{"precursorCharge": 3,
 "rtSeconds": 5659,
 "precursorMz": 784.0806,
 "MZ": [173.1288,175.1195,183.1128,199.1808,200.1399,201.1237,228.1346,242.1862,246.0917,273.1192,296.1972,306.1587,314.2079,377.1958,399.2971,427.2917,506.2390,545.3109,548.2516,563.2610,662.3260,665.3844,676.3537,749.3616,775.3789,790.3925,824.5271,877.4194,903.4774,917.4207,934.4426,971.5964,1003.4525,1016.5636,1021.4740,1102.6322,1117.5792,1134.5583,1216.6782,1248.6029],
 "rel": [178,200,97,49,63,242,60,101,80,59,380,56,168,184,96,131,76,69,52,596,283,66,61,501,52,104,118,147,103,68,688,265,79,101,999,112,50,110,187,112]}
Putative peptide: VTLLKPATFMNLSGQSVGEAMR
Confidence: 0.99
PTMs: none
Molecular formula: C102H172N28O31S2
Error: +0.6 ppm
Intensity explained: 91%
Bonds covered: 17 of 21
Protein match: Peptidyl-tRNA hydrolase (pth, A1B1H5)
Measured neutral mass: 2349.220 Da
Fragment matches: 175.1195 (y1), 306.1587 (y2), 377.1958 (y3), 506.2390 (y4), 563.2610 (y5), 662.3260 (y6), 749.3616 (y7), 877.4194 (y8), 934.4426 (y9), 1021.4740 (y10), 1134.5583 (y11), 1248.6029 (y12), 201.1237 (b2), 314.2079 (b3), 427.2917 (b4), 824.5271 (b8), 971.5964 (b9), 1102.6322 (b10), 1216.6782 (b11), 665.3844 (b12++), 917.4207 (y9-NH3), 1117.5792 (y21-NH3++), 183.1128 (b2-H2O), 296.1972 (b3-H2O), 173.1288 (a2), 399.2971 (a4), 200.1399 (internal NL-CO), 228.1346 (internal NL), 242.1862 (internal LK), 246.0917 (internal MN), 273.1192 (internal SGQ), 548.2516 (internal PATFM)

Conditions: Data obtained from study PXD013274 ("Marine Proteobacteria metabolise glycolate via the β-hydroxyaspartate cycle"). The sample was taken from Paracoccus denitrificans PD1222. The sample: strain: PD1222; material: cells; time: mid-exponential phase; extract: SDS lysate, tryptic peptides (SP3). Digestion was done with trypsin. Instrument = Q Exactive.